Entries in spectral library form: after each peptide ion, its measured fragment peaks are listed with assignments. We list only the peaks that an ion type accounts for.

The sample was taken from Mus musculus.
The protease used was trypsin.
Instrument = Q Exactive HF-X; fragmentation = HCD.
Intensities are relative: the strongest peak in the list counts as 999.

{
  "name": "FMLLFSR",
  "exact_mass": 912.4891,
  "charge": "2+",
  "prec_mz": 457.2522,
  "m_z": [104.053,120.081,175.120,199.181,227.176,245.128,251.121,262.150,279.116,392.197,409.219,522.304,635.388,766.427],
  "rel": [56,460,86,92,68,42,756,37,297,100,256,476,999,205],
  "ion": ["M immonium","F immonium","y1","int LL-CO","int LL","y2-NH3","a2","y2","b2","b3","y3","y4","y5","y6"]
}
Reliability: confident

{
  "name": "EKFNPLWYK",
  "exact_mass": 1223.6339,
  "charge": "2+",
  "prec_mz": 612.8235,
  "m_z": [102.055,120.081,129.102,130.087,136.076,147.113,159.092,240.134,258.145,310.177,387.202,405.215,496.254,501.246,548.305,706.391,820.433,967.506],
  "rel": [53,257,999,128,183,279,73,312,54,162,64,77,141,45,45,324,136,235],
  "ion": ["a1","F immonium","y1-H2O","y1-NH3","Y immonium","y1","W immonium","b2-H2O","b2","y2","b3-H2O","b3","y3","b4-H2O","y8(2+)","y5","y6","y7"]
}
Reliability: confident

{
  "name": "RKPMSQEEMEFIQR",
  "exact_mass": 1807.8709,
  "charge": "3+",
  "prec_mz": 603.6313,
  "m_z": [101.071,102.055,104.053,120.081,175.119,286.152,303.177,416.263,420.708,429.220,484.736,485.229,493.739,563.330,582.319,597.961,623.782,692.373,728.390,823.413,952.457,986.469,1081.495],
  "rel": [205,349,263,471,617,147,370,411,150,278,140,212,596,959,252,488,154,999,192,961,652,259,452],
  "ion": ["Q immonium","E immonium","M immonium","F immonium","y1","y2-NH3","y2","y3","b7-NH3(2+)","b7(2+)","b8-H2O(2+)","b8-NH3(2+)","b8(2+)","y4","b5-H2O","precursor-NH3(3+)","b10(2+)","y5","b6","y6","y7","b8","y8"]
}
Reliability: confident